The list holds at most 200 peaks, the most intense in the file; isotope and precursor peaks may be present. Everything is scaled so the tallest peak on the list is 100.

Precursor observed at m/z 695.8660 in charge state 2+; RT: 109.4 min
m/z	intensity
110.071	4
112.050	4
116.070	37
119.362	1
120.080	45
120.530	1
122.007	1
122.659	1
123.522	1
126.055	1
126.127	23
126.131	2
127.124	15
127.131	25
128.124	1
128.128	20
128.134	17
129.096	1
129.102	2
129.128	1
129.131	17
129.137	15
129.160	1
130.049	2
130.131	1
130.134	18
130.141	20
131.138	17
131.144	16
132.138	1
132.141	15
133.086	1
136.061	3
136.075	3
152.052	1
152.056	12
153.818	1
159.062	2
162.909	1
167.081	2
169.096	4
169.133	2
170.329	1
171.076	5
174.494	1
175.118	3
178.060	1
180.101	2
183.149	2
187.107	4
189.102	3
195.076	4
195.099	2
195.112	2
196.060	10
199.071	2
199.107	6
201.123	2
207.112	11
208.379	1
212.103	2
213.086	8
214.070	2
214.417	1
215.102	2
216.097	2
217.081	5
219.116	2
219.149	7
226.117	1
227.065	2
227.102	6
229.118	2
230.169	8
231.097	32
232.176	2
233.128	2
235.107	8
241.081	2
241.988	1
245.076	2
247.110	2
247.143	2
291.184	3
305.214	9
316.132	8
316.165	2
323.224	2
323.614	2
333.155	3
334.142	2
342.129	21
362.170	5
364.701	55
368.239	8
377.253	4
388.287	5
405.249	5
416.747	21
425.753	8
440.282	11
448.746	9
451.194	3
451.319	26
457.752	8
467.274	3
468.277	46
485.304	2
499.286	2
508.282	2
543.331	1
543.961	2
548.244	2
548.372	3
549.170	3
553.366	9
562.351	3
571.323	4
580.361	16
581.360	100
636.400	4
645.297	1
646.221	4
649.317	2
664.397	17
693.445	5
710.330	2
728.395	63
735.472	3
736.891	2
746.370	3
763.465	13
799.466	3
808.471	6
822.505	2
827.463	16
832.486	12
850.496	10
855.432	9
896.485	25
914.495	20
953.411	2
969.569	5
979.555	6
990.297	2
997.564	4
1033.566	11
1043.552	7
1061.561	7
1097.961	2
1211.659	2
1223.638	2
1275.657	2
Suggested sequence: [TMTpro]-YIM[Oxidation]VSFVDP
Confidence: near certain
Modified residues: a TMTpro tag on the N-terminus and oxidation on M3
Calculated mass: 1389.7175 Da
Explained intensity: 65%
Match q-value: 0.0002
Protein match: Multifunctional procollagen lysine hydroxylase and glycosyltransferase LH3 (Plod3, Q9R0E1)
Protein's organism: Mus musculus
Peak identities: 116.070 y1; 231.097 y2; 468.277 b1; 581.360 b2; 728.395 b3; 827.463 b4; 914.495 b5; 1061.561 b6; 1275.657 b8; 213.086 y2-H2O; 746.370 y7-CH4SO; 664.397 b3-CH4SO; 763.465 b4-CH4SO; 850.496 b5-CH4SO; 896.485 b5-H2O; 997.564 b6-CH4SO; 1043.552 b6-H2O; 1211.659 b8-CH4SO; 440.282 a1; 553.366 a2; 799.466 a4; 1033.566 a6; 169.096 int VS-H2O; 187.107 int VS; 207.112 int SF-CO; 215.102 int VD; 219.116 int M[Oxidation]V-CO; 219.149 int FV-CO; 235.107 int SF; 247.110 int M[Oxidation]V; 247.143 int FV; 316.132 int M[Oxidation]VS-H2O; 334.142 int M[Oxidation]VS; 362.170 int FVD; 120.080 imm. F; 136.075 imm. Y; 305.214 whole tag; 126.127 reporter; 126.131 reporter; 127.124 reporter; 127.131 reporter; 128.124 reporter; 128.128 reporter; 128.134 reporter; 129.128 reporter; 129.131 reporter; 129.137 reporter; 130.131 reporter; 130.134 reporter; 130.141 reporter; 131.138 reporter; 131.144 reporter; 132.138 reporter; 132.141 reporter

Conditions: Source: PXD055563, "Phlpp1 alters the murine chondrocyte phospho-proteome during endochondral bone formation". The sample derives from Mus musculus. Recorded for this sample: material: chondrocytes; extract: phosphopeptide enriched (Fe-NTA); fraction: 01. Cleavage enzyme: trypsin. The instrument was Orbitrap Fusion Lumos.